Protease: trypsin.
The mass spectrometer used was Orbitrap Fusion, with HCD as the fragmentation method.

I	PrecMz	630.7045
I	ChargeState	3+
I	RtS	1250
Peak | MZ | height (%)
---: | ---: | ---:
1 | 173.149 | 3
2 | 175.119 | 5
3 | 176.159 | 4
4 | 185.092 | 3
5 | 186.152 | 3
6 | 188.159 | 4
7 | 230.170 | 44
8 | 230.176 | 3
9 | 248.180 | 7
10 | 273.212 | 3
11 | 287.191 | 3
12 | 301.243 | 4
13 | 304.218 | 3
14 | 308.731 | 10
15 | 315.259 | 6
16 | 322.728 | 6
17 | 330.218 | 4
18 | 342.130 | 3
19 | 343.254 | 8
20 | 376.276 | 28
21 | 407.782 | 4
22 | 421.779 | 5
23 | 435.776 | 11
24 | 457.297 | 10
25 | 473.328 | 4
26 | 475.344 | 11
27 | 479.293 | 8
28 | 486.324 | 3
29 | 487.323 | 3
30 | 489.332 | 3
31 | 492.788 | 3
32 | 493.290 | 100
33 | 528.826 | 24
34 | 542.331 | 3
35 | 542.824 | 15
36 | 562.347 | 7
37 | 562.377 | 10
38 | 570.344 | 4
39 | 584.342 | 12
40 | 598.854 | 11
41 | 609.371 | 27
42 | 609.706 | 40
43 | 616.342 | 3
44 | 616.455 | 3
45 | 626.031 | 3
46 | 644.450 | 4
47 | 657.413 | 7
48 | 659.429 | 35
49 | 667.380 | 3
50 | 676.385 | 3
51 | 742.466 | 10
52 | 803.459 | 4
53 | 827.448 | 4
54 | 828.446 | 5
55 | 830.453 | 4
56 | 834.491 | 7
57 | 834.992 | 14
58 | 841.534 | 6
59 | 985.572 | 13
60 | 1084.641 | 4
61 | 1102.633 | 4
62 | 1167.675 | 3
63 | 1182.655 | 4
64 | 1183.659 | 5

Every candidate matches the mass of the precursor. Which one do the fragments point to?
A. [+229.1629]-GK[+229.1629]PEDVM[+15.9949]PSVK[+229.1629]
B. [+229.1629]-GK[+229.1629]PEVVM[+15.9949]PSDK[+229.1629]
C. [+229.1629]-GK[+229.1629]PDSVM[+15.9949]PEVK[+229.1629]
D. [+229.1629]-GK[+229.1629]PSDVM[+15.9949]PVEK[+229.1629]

Choose A, [+229.1629]-GK[+229.1629]PEDVM[+15.9949]PSVK[+229.1629]. b and y ions that find a matching peak: 14 for A, 5 for B, 5 for C and 4 for D.

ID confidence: 0.99
Fragment ions:
ion	m/z
y1	376.276
y2	475.344
y3	562.377
y4	659.429
y4++	330.218
b1	287.191
b2	644.450
b2++	322.728
b4++	435.776
b5	985.572
b5++	493.290
b6	1084.641
b6++	542.824
b7++	616.342
y5-CH4SO	742.466
y6-CH4SO	841.534
y9-CH4SO	1182.655
b7-CH4SO	1167.675
a2	616.455
p-CH4SO+++	609.371
internal PS	185.092
internal PED	342.130
whole tag	230.170
p-CH4SO+++ 13C	609.706
y9-CH4SO 13C	1183.659